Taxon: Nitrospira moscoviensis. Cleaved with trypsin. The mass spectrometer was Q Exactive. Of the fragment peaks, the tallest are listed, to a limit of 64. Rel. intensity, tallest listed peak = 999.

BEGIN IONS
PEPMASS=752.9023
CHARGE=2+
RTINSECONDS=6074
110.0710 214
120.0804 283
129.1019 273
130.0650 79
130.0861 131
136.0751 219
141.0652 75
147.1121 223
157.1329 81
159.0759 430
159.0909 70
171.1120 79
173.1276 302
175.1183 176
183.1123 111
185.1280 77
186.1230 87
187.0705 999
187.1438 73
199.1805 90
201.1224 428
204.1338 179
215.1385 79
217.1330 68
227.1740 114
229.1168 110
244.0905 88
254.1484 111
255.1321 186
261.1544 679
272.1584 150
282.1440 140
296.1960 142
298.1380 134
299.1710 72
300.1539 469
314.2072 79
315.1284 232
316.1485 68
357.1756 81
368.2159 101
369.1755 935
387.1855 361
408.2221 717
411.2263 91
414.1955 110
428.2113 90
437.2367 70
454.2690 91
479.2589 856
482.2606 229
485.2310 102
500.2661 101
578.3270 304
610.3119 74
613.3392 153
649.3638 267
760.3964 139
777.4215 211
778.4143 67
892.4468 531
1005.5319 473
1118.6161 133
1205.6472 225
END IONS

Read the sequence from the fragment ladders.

The precursor m/z of 752.9023 at charge 2+ translates to a neutral mass of 1503.790 Da.

Stepping through the y ions from the C-terminus, beginning from water plus a proton (19.018):
y1 147.1121: +128.0943 = K
y2 204.1338: +57.0217 = G
y3 261.1544: +57.0206 = G
y4 408.2221: +147.0677 = F
y5 479.2589: +71.0368 = A
y6 578.3270: +99.0681 = V
y7 649.3638: +71.0368 = A
y8 777.4215: +128.0577 = Q
y9 892.4468: +115.0253 = D
y10 1005.5319: +113.0851 = L/I
y11 1118.6161: +113.0842 = L/I
y12 1205.6472: +87.0311 = S
From the last y ion to the whole peptide (MH+): 299.15 = a gap that could be L/I + W

b series (read from the N-terminus; start 1.007, a proton):
b ion 187.0705: +186.0632 = a gap that could be W, or A + D, or E + G
b ion 300.1539: +113.0834 = L/I
b ion 387.1855: +87.0316 = S
b ion 500.2661: +113.0806 = L/I

Combined: (186.0632 Da)LSLLDQAVAFGGK. These steps give only the mass of each gap. Each L may be isoleucine.

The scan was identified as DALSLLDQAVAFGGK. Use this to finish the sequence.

The gap of 186.0632 is DA, calculated 186.064.
Peptide mass: 1503.793 Da (calculated).

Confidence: 99%
Fragment assignments: 187.0705 = b2, 369.1755 = b4-H2O, 479.2589 = y5, 408.2221 = y4, 261.1544 = y3, 892.4468 = y9, 1005.5319 = y10, 300.1539 = b3, 159.0759 = a2, 201.1224 = int LS, 387.1855 = b4, 578.3270 = y6, 173.1276 = int LS-CO, 120.0804 = Imm-F, 129.1019 = y1-H2O, 649.3638 = y7, 315.1284 = int DQA, 482.2606 = b5-H2O, 1205.6472 = y12, 147.1121 = y1, 777.4215 = y8, 204.1338 = y2, 272.1584 = a3, 296.1960 = int LSL-H2O, 282.1440 = b3-H2O, 760.3964 = y8-NH3, 1118.6161 = y11, 130.0861 = y1-NH3, 227.1740 = int LL, 183.1123 = int LS-H2O, 414.1955 = int DQAV, 229.1168 = int LD, 500.2661 = b5, 199.1805 = int LL-CO, 428.2113 = int LDQA, 244.0905 = int DQ, 186.1230 = y2-H2O, 357.1756 = int LDQ, 157.1329 = int AL-CO, 171.1120 = int AV, 314.2072 = int LSL, 185.1280 = int AL, 299.1710 = int QAV